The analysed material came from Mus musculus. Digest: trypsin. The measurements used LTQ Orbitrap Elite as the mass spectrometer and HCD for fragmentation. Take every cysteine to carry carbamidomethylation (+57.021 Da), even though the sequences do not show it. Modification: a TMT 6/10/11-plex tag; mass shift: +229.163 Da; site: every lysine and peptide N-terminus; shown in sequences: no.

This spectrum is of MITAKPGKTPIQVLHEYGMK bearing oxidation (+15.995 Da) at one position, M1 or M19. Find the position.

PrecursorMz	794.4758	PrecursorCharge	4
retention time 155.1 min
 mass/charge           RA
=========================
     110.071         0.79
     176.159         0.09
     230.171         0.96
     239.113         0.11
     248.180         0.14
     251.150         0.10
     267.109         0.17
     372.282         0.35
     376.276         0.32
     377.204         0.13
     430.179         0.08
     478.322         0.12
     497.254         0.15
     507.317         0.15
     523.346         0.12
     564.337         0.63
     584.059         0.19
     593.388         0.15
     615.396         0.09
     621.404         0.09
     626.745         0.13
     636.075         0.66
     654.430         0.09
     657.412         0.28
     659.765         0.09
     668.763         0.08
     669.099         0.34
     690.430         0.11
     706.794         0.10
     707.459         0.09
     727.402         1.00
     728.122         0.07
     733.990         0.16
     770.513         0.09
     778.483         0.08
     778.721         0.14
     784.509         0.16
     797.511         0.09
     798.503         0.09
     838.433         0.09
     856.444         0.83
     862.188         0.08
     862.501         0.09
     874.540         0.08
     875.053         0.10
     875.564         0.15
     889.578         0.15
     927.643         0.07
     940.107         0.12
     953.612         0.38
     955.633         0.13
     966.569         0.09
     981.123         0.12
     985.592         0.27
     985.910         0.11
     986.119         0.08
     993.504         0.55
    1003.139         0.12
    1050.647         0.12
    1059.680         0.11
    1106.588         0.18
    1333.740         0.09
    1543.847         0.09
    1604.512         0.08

Site assignment: M1 (M[Oxidation]ITAKPGKTPIQVLHEYGMK). y3 at 564.337, y4 at 727.402 and y5 at 856.444: consistent with M1, not with M19.

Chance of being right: 0.90
Fragment ions: 376.28 y1 +K, 507.32 y2 +M, 564.34 y3 +G, 727.40 y4 +Y, 856.44 y5 +E, 993.50 y6 +H, 497.25 y6^2+, 1106.59 y7 +L, 1543.85 y11, 862.19 y17^3+, 377.20 b1 +M[Oxidation], 657.41 b12^3+, 690.43 b13^3+ +V, 728.12 b14^3+ +L, 838.43 y5-H2O, 955.63 b5-CH4SO, 239.11 HE-CO internal, 251.15 LH internal, 267.11 HE internal, 110.07 imm(H), 230.17 intact tag